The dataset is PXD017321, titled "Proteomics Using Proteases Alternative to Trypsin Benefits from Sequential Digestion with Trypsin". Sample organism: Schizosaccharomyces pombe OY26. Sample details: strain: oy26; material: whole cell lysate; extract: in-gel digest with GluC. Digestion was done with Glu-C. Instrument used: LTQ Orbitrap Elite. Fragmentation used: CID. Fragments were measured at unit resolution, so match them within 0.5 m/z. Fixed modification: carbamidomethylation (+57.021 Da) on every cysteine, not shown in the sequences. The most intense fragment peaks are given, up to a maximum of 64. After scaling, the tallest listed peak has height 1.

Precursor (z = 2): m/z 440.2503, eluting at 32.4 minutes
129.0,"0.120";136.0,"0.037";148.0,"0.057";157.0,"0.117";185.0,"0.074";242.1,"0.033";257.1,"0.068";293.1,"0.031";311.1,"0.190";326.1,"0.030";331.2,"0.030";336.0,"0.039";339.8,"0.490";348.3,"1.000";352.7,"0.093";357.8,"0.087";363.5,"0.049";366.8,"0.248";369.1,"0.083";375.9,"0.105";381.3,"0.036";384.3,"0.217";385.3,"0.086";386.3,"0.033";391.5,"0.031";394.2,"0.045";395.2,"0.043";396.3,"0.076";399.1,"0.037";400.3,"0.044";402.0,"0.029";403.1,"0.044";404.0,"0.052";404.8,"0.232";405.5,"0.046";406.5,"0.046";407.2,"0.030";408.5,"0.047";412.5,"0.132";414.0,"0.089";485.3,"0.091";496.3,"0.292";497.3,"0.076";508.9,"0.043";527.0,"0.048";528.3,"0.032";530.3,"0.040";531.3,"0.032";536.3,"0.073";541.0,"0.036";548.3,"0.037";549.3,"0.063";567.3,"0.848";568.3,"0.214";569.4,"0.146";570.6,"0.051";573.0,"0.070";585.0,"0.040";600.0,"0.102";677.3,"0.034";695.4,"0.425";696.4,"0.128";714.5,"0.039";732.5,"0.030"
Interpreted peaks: y2+ = 311.1; y4+ = 496.3; y5+ = 567.3; y6+ = 695.4; y6++ = 348.3; y7++ = 404.8; b4+ = 384.3; b7+ = 732.5; b7++ = 366.8; y5-H2O+ = 549.3; y6-H2O+ = 677.3; b7-H2O+ = 714.5; a2+ = 157.0; y4+ M+1 = 497.3; y5+ M+1 = 568.3; y6+ M+1 = 696.4
Call: ALKAGKYE
Match confidence: 0.99
Next best: none in contention
Mods: none | Intensity explained: 56% | Backbone bonds with an ion: 6 of 7 | Species: Schizosaccharomyces pombe | Order taken from the database: G5-K6